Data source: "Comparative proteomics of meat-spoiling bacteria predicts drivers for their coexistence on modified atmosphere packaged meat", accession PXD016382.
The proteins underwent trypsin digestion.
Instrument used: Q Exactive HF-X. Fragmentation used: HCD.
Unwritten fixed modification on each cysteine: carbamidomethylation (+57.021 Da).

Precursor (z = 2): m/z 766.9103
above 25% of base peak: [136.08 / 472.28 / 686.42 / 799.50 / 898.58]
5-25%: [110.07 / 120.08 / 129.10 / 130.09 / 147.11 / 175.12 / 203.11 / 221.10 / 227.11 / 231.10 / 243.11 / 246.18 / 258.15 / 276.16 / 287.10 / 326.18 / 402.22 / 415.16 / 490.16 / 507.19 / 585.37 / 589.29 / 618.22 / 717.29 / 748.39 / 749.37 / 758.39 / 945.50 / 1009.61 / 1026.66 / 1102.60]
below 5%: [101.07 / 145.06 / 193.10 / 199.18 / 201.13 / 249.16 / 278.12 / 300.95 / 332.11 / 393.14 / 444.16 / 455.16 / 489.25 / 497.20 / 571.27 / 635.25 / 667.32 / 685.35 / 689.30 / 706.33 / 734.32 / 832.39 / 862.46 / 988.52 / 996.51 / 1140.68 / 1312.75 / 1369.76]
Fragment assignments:
m/z 147.11: y1+ +K
m/z 246.18: y2+ +V
m/z 472.28: y4+ +PE
m/z 585.37: y5+ +L
m/z 686.42: y6+ +T
m/z 799.50: y7+ +L
m/z 898.58: y8+ +V
m/z 1140.68: y10+ +NQ
m/z 1369.76: y13+ +GN(deam)G
m/z 221.10: b2+ +YG
m/z 393.14: b4+ +N(deam)G
m/z 507.19: b5+ +N
m/z 635.25: b6+ +Q
m/z 734.32: b7+ +V
m/z 129.10: y1-H2O+
m/z 130.09: y1-NH3+
m/z 1009.61: y9-NH3+
m/z 490.16: b5-NH3+
m/z 618.22: b6-NH3+
m/z 717.29: b7-NH3+
m/z 193.10: a2+
m/z 706.33: a7+
m/z 758.39: precursor-NH3++
m/z 227.11: int. PE
m/z 243.11: int. NQ
m/z 287.10: int. N(deam)GN
m/z 326.18: int. PEV
m/z 415.16: int. N(deam)GNQ
m/z 101.07: imm Q
m/z 136.08: imm Y
Sequences that fit:
1. YGN(deam)GNQVLTLPEVK - 98%
Protein: Tryptophan--tRNA ligase (trpS, A0AAW9K864)
Position in protein: 167-180